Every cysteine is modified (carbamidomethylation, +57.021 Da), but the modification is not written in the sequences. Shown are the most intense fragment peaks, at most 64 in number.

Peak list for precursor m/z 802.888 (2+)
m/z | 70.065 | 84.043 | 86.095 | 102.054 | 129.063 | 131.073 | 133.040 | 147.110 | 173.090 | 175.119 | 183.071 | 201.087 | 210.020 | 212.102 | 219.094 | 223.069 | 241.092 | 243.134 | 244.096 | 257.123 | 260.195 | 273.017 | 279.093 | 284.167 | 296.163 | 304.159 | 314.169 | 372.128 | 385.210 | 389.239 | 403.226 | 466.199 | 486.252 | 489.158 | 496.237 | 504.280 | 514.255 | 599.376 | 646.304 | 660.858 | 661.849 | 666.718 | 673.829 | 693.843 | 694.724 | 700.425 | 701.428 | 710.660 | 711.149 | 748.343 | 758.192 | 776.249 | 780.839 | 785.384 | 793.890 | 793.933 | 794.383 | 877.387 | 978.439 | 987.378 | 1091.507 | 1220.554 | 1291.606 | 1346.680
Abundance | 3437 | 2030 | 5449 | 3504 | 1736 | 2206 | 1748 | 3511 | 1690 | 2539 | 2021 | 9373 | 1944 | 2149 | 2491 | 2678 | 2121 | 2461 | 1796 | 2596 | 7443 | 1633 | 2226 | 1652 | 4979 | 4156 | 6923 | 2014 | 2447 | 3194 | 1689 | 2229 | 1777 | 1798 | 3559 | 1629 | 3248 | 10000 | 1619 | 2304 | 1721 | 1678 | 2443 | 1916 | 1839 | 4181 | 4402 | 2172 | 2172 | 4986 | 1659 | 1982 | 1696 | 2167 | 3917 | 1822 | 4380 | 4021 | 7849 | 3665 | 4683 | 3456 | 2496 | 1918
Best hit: EALAELTEDETVER
Estimated confidence: very strong, 99%
Competing matches: -
PTMs: none | Monoisotopic mass: 1603.7577 Da | Share of listed intensity explained: 49% | Backbone bonds with an ion: 11 of 13 | Species: Haloferax mediterranei | Neutral mass: 1603.761 Da | Stretches of unproven order: E1-A2, D9-E10
Interpreted peaks:
- imm(E-H2O), 84.043
- imm(L/I), 86.095
- a1, 102.054
- a2, 173.090
- y1, 175.119
- b2, 201.087
- int. EL, 243.134
- b3-H2O, 296.163
- y2, 304.159
- b3, 314.169
- b4, 385.210
- y3, 403.226
- a5, 486.252
- b5-H2O, 496.237
- y4, 504.280
- b5, 514.255
- y11 2+, 646.304
- y12-H2O 2+, 693.843
- y6, 748.343
- precursor-H2O 2+, 793.890
- precursor-NH3 2+, 794.383
- y7, 877.387
- y8, 978.439
- y9, 1091.507
- y10, 1220.554
- y11, 1291.606

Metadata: The analysed material came from Haloferax mediterranei ATCC 33500. Experimental condition: strain: R-4 (ATCC 33500); material: membrane fraction (detergent micelles); genotype: wild type; treatment: anaerobic with 50 mM nitrate (denitrifying); time: 6 days anaerobic incubation; medium: 20% salt water with 0.5% yeast extract; extract: Triton X-100 solubilised membrane proteins; method: reversed-phase peptide LC, positive ESI QTOF, Auto MS/MS. Protein cleavage by trypsin. Method used for fragmentation: CID.